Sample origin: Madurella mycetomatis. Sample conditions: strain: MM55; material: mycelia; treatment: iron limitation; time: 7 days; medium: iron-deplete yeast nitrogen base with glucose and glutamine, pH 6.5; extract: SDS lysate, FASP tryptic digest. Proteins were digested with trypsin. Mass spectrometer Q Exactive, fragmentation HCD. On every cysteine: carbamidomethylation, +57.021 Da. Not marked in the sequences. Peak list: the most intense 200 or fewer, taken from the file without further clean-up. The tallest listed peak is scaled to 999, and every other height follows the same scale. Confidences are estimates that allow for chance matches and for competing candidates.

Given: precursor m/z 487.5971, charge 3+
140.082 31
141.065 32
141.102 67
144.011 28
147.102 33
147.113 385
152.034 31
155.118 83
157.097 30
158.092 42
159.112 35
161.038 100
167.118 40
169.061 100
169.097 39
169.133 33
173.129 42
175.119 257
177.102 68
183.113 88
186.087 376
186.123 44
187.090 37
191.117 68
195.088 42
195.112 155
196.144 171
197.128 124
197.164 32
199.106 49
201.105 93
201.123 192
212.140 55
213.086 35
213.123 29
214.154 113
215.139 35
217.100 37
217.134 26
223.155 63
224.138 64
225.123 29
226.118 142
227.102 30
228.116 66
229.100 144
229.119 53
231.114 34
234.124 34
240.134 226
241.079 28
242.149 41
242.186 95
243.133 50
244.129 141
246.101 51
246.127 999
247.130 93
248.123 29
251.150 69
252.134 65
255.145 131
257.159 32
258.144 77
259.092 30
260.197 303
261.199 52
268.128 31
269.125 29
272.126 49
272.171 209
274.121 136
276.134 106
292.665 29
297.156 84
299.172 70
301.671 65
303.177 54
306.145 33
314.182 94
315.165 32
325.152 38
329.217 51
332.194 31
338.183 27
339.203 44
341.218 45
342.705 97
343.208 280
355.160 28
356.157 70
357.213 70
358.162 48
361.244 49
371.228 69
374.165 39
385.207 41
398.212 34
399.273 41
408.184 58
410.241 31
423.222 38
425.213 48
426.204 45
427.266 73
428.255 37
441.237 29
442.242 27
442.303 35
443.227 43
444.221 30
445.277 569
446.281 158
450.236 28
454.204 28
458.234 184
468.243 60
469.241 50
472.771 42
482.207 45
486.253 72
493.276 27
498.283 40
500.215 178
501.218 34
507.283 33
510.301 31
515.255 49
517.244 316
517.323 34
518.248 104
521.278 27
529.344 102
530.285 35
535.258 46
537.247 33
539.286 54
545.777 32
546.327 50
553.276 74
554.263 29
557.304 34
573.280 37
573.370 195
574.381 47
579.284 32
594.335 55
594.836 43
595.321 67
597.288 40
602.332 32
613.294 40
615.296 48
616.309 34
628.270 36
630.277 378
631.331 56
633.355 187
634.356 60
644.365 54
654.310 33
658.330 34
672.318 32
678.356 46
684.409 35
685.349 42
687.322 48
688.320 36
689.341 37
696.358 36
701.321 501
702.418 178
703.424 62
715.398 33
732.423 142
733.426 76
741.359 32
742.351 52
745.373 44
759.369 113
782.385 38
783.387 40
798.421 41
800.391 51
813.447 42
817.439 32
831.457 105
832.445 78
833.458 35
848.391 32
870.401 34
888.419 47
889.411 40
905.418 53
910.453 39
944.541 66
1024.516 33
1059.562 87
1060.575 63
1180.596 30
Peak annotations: 147.113 [y1], 242.186 [y2-H2O], 246.127 [a2], 247.130 [a2 iso1], 260.197 [y2], 261.199 [y2 iso1], 274.121 [b2], 297.156 [int. EKG-H2O], 299.172 [int. GQI], 314.182 [int. KGQ], 315.165 [int. EKG], 342.705 [y6-H2O^2+], 357.213 [int. LKD], 358.162 [int. DLE], 371.228 [y3-NH3], 427.266 [y4-H2O], 428.255 [y4-NH3], 443.227 [int. EKGQ], 445.277 [y4], 446.281 [y4 iso1], 472.771 [y8^2+], 486.253 [int. KDLE], 500.215 [b4-NH3], 501.218 [b4-NH3 iso1], 517.244 [b4], 518.248 [b4 iso1], 521.278 [y9-H2O^2+], 530.285 [y9^2+], 573.370 [y5], 594.335 [y10^2+], 594.836 [y10^2+ iso1], 684.409 [y6-H2O], 702.418 [y6], 703.424 [y6 iso1], 741.359 [b6-H2O], 759.369 [b6], 813.447 [y7-H2O], 831.457 [y7], 870.401 [b7-H2O], 888.419 [b7], 944.541 [y8], 1059.562 [y9], 1060.575 [y9 iso1]
Top candidate: CLKDLEEKGQIK (0.99)
Modified residues: only the fixed ones | Molecular formula: C62H109N17O21S | Mass error: -0.7 ppm | Intensity explained: 35% | Bond coverage: 9 of 11 | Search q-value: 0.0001 | Precursor neutral mass: 1459.769 Da